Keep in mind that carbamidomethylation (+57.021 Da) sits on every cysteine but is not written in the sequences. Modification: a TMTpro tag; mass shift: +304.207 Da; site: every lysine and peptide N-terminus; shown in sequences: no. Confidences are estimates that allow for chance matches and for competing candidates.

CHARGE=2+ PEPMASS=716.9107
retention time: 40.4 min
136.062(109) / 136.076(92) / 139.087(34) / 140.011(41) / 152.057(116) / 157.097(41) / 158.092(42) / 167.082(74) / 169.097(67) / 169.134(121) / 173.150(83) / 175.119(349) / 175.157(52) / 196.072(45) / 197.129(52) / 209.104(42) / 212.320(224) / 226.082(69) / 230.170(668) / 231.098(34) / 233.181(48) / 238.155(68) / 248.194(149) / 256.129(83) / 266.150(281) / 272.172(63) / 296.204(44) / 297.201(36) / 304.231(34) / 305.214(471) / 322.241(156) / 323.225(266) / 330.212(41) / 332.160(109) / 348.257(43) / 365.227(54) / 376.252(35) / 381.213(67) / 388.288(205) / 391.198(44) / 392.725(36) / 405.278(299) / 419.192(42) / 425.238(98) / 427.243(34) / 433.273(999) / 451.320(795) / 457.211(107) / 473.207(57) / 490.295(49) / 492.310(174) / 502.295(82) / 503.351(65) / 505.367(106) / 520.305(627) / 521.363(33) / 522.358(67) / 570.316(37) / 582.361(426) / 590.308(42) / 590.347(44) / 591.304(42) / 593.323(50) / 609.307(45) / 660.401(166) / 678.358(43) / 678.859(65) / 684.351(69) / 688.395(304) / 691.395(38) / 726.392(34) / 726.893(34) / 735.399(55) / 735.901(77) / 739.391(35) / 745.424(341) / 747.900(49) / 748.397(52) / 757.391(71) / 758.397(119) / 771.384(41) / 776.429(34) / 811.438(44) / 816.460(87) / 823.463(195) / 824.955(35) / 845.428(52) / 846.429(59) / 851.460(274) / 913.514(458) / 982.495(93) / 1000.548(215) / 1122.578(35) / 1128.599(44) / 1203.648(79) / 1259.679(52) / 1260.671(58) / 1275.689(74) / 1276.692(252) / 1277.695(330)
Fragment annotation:
136.076: Imm-Y
169.097: int PA
256.129: int SPA
305.214: intact tag
332.160: int PAY
405.278: a1
419.192: int SPAY
433.273: b1
451.320: y1
492.310: a2
502.295: b2-H2O
520.305: b2
582.361: y2
660.401: a4
688.395: b4
745.424: y3
816.460: y4
823.463: a5
851.460: b5
913.514: y5
982.495: b6
1000.548: y6
Best candidate: QSPAYMK
Confidence in the match: 99%
Mods: only the fixed ones; Monoisotopic mass: 1431.8041 Da; Precursor mass error: +1.9 ppm; Bond coverage: 6 of 6; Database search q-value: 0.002; Observed mass: 1431.807 Da; Order taken from the database: none

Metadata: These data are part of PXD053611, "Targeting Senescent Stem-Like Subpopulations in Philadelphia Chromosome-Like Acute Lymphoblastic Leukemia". Organism: Mus musculus. Sample conditions: run type: fraction series; material: leukemia cells from xenograft; health: CRLF2-rearranged Ph-like B-cell acute lymphoblastic leukemia; treatment: ruxolitinib in vivo; extract: TiO2 phosphopeptide enrichment; mixed channels: ruxolitinib 0, 3, 7, 28, 56 days in two xenograft models; fraction: 19. Proteins were cut into peptides with trypsin. Peptides were fragmented with HCD and the spectra were recorded on Q Exactive HF.